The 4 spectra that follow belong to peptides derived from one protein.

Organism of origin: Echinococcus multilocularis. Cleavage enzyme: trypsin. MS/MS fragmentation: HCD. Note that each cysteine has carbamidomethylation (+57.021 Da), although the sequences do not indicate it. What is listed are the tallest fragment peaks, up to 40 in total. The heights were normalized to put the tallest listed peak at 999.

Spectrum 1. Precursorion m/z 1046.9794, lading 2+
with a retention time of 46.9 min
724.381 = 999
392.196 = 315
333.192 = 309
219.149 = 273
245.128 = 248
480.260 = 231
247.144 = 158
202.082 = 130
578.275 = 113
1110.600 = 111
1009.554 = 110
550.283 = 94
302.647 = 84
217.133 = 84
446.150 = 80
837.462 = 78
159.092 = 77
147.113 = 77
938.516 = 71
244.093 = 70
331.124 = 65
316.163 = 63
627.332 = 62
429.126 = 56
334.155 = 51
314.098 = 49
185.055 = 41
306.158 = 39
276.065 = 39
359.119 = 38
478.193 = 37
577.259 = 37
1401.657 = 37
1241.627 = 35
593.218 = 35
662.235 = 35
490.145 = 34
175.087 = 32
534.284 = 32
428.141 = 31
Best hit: VFSNEDCMTATIPFFWK - 99%
Fragment matches: {"y1": 147.113, "W immonium": 159.092, "SN internal": 202.082, "PF-CO internal": 217.133, "a2": 219.149, "NE internal": 244.093, "PF internal": 245.128, "b2": 247.144, "DC internal": 276.065, "FW-CO internal": 306.158, "b3-H2O": 316.163, "SNE internal": 331.124, "y2": 333.192, "FW internal": 334.155, "NED internal": 359.119, "PFF internal": 392.196, "SNED internal": 446.150, "FSNE internal": 478.193, "y3": 480.260, "b5": 577.259, "PFFW internal": 578.275, "y4": 627.332, "y5": 724.381, "y6": 837.462, "y7": 938.516, "y8": 1009.554, "y9": 1110.600, "y10": 1241.627, "y11": 1401.657}

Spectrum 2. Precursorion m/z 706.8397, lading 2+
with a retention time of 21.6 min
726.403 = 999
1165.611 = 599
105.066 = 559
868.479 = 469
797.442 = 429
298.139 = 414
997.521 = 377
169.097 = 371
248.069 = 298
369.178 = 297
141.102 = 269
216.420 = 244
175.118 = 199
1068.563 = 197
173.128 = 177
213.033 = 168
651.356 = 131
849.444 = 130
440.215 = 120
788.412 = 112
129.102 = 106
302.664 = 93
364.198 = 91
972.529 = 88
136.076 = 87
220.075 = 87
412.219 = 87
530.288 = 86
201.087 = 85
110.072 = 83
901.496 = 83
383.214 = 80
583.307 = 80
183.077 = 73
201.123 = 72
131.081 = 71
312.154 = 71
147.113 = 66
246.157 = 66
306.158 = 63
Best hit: SCPAEAAPVFHAR - 99%
Fragment matches: {"H immonium": 110.072, "PA-CO internal": 141.102, "PA internal": 169.097, "y1": 175.118, "AE-H2O internal": 183.077, "AE internal": 201.087, "a2": 220.075, "y2": 246.157, "b2": 248.069, "PAE internal": 298.139, "PAEA internal": 369.178, "y3": 383.214, "PAEAA internal": 440.215, "y4": 530.288, "y11(2+)": 583.307, "y6": 726.403, "y7": 797.442, "y8": 868.479, "y9": 997.521, "y10": 1068.563, "y11": 1165.611}

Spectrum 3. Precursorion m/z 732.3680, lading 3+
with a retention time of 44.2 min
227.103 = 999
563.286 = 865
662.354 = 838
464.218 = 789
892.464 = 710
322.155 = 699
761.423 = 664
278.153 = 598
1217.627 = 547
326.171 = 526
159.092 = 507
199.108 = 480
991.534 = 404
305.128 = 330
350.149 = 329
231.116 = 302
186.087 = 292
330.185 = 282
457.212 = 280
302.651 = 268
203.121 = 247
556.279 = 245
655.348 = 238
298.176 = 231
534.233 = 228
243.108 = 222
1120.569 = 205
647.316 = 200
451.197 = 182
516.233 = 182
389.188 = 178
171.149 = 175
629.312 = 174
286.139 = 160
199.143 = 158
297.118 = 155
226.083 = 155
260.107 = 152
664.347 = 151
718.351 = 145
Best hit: WYTTIANQPEVMVVVGEMK - 99%
Fragment matches: {"W immonium": 159.092, "VV-CO internal": 171.149, "AN internal": 186.087, "PE-CO internal": 199.108, "VV internal": 199.143, "VM-CO internal": 203.121, "PE internal": 227.103, "VM internal": 231.116, "NQ internal": 243.108, "y2": 278.153, "VGE internal": 286.139, "a2": 322.155, "PEV internal": 326.171, "VMV internal": 330.185, "b2": 350.149, "y3-H2O": 389.188, "b3": 451.197, "PEVM internal": 457.212, "y4": 464.218, "b4-H2O": 534.233, "PEVMV internal": 556.279, "y5": 563.286, "b5-H2O": 647.316, "PEVMVV internal": 655.348, "y6": 662.354, "y12-H2O(2+)": 664.347, "b6-H2O": 718.351, "y7": 761.423, "y8": 892.464, "y9": 991.534, "y10": 1120.569, "y11": 1217.627}

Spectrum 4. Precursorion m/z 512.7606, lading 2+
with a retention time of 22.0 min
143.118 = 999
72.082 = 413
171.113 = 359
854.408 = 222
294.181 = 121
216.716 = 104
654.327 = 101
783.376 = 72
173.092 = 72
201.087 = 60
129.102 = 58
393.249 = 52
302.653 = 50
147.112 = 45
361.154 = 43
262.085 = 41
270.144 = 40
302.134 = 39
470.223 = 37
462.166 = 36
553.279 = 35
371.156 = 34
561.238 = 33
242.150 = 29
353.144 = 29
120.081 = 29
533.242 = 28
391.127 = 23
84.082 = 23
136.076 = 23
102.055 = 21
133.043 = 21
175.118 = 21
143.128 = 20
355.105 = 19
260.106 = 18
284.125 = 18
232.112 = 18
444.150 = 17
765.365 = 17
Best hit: AVAETCVFK - 99%
Fragment matches: {"V immonium": 72.082, "K-NH3 immonium": 84.082, "E immonium": 102.055, "F immonium": 120.081, "y1-H2O": 129.102, "C(cam) immonium": 133.043, "a2": 143.118, "y1": 147.112, "b2": 171.113, "AE-CO internal": 173.092, "AE internal": 201.087, "CV-CO internal": 232.112, "b3": 242.150, "CV internal": 260.106, "TC internal": 262.085, "AET-H2O internal": 284.125, "y2": 294.181, "AET internal": 302.134, "TCV internal": 361.154, "ETC internal": 391.127, "y3": 393.249, "AETC internal": 462.166, "y4": 553.279, "y5": 654.327, "y6-H2O": 765.365, "y6": 783.376, "y7": 854.408}

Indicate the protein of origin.
Eukaryotic translation elongation factor 1 (EmuJ_000113800, A0A087VYS3).

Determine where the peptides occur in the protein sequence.
SCPAEAAPVFHAR (48-60), WYTTIANQPEVMVVVGEMK (184-202), VFSNEDCMTATIPFFWK (281-297), AVAETCVFK (412-420).

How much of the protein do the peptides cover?
Covered: 58 of 420 residues = 14%.